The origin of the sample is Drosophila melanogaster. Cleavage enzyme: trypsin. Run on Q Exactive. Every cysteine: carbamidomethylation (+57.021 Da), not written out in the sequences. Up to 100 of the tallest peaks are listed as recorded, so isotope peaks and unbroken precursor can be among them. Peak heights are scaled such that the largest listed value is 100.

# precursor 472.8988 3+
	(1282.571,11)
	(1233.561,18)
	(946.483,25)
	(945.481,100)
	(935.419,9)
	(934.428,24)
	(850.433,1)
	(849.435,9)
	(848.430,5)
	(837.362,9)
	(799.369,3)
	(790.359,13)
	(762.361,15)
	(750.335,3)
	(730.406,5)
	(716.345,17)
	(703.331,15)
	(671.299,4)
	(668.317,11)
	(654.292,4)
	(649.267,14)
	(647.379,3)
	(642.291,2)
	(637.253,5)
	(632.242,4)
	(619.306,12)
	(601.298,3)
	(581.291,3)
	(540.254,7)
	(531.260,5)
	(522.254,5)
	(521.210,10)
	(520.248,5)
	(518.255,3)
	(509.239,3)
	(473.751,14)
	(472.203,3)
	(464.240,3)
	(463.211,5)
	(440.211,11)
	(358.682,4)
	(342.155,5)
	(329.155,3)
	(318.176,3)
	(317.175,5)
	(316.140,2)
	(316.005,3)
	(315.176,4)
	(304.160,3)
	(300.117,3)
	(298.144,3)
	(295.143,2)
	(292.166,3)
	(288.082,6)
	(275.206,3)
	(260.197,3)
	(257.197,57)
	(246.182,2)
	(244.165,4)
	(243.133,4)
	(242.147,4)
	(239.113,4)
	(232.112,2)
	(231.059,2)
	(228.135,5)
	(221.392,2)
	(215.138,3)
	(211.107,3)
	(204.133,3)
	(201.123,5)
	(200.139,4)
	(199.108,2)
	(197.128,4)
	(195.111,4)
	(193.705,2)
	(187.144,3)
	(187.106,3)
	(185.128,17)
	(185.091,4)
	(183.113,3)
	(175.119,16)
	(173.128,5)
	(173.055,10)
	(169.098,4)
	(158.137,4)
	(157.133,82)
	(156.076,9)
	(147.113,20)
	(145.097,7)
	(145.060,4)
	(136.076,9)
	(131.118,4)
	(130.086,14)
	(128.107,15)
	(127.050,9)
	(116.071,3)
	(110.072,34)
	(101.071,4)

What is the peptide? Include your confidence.
AIGDDPSDEELKK 90%

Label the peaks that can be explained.
mz,ion
130.086,y1-NH3
147.113,y1
157.133,a2
158.137,a2 M+1
185.128,b2
242.147,b3
257.197,y2-H2O
275.206,y2
288.082,int(GDD)
300.117,int(DPS)
315.176,y5-NH3^2
464.240,y8-H2O^2
522.254,y9-NH3^2
848.430,y7
945.481,y8
946.483,y8 M+1